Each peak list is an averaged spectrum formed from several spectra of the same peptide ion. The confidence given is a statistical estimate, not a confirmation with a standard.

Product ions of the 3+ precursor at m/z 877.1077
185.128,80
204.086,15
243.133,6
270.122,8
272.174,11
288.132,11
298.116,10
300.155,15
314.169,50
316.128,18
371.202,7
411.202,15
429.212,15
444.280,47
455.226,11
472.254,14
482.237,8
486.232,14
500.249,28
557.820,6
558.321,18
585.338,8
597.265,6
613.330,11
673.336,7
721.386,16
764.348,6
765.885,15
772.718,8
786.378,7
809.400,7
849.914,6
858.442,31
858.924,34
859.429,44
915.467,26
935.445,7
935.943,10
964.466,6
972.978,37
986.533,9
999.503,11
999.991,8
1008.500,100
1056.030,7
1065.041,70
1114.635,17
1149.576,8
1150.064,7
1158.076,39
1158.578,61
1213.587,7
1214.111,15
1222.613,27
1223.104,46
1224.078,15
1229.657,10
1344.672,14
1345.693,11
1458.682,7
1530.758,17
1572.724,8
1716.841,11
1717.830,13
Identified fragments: 444.28 [y4+], 859.43 [y7+ +HYN[Deamidated]], 558.32 [y9++ +KK], 1345.69 [y11+ +DD], 673.34 [y11++], 1717.83 [y13+ +WW], 1158.58 [y18++], 772.72 [y18+++], 1223.10 [y19++ +E], 185.13 [b2+ +AL], 314.17 [b3+ +E], 500.25 [b4+ +W], 613.33 [b5+ +L], 964.47 [y15-H2O++], 999.99 [y16-H2O++], 1149.58 [y18-H2O++], 1150.06 [y18-NH3++], 1214.11 [y19-H2O++], 482.24 [b4-H2O+], 472.25 [a4+], 585.34 [a5+], 300.16 [internal LAD], 371.20 [internal WLA], 411.20 [internal LEW-H2O], 429.21 [internal LEW], 486.23 [internal WLAD]
Match: ALEWLADIWWDDKKHYN[Deamidated]PSLK
Estimated confidence: 90%
Other possibilities: none found
Chemical formula: C125H177N29O34
Order not shown by the fragments: A1-L2, A6-I8, H15-N17, P18-K21

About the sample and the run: Method used for fragmentation: HCD.